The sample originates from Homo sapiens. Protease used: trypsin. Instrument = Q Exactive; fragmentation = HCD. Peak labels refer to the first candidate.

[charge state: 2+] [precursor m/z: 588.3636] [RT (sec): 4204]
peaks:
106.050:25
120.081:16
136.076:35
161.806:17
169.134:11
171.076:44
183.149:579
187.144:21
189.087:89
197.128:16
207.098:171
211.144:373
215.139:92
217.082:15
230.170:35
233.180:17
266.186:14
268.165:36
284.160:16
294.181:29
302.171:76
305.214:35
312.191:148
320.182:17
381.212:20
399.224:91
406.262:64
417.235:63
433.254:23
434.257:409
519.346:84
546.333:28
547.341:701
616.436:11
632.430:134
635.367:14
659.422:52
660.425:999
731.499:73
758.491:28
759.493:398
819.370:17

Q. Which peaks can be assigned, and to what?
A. 106.05 [y1 +S] | 207.10 [y2 +T] | 320.18 [y3 +L] | 417.24 [y4 +P] | 434.26 [b1 +[TMTpro]-E] | 547.34 [b2 +L] | 660.43 [b3 +L] | 759.49 [b4 +V] | 189.09 [y2-H2O] | 302.17 [y3-H2O] | 399.22 [y4-H2O] | 406.26 [a1] | 519.35 [a2] | 632.43 [a3] | 731.50 [a4] | 169.13 [int VP-CO] | 183.15 [int PL-CO] | 187.14 [int LT-CO] | 197.13 [int VP] | 211.14 [int PL] | 215.14 [int LT] | 294.18 [int PLT-H2O] | 312.19 [int PLT] | 305.21 [whole tag]

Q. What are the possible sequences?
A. [TMTpro]-ELLVPLTS
Reliability: 99%

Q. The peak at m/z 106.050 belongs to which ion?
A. mz=106.050; ion=y1; description=the last residue (S), charge 1+

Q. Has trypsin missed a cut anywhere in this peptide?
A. Missed sites: 0.